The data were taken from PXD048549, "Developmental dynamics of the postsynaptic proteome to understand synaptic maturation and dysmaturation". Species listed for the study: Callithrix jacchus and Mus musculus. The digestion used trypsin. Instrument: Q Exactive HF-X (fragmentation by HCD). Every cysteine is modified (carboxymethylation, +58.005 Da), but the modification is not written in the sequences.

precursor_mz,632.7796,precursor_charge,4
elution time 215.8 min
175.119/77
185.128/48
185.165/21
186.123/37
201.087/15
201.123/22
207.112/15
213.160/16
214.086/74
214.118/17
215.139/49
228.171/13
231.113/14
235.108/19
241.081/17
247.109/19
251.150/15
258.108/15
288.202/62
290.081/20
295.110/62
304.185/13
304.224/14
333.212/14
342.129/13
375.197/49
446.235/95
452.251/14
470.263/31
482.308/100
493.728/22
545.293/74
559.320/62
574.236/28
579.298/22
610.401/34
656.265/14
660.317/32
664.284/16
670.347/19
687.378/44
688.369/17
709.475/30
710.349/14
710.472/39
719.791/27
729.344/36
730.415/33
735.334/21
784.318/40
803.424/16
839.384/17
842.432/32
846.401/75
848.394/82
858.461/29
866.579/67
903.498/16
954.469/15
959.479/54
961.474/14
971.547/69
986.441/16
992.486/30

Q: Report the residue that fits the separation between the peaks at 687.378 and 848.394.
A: Between the peaks lies a gap of 161.016, matching cysteine (C) with carboxymethylation, for which the residue mass is 161.015.

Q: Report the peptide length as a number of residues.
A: Residue count: 20.

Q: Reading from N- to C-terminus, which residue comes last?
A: R, arginine.

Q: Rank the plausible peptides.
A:
- DRVAHMEFCYQELCQLAAER (confidence 99%)

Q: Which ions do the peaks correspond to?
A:
175.119 → y(1)
375.197 → y(3)
446.235 → y(4)
559.320 → y(5)
687.378 → y(6)
848.394 → y(7)
961.474 → y(8)
579.298 → b(5)
839.384 → b(7)
986.441 → b(8)
493.728 → b(8)^2
574.236 → b(9)^2
719.791 → b(11)^2
784.318 → b(12)^2
670.347 → y(6)-NH3

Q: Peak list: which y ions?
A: y1, y3, y4, y5, y6, y7 and y8.

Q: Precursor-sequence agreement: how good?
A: Referenced to the computed m/z of 632.7805, the error is -1.5 ppm.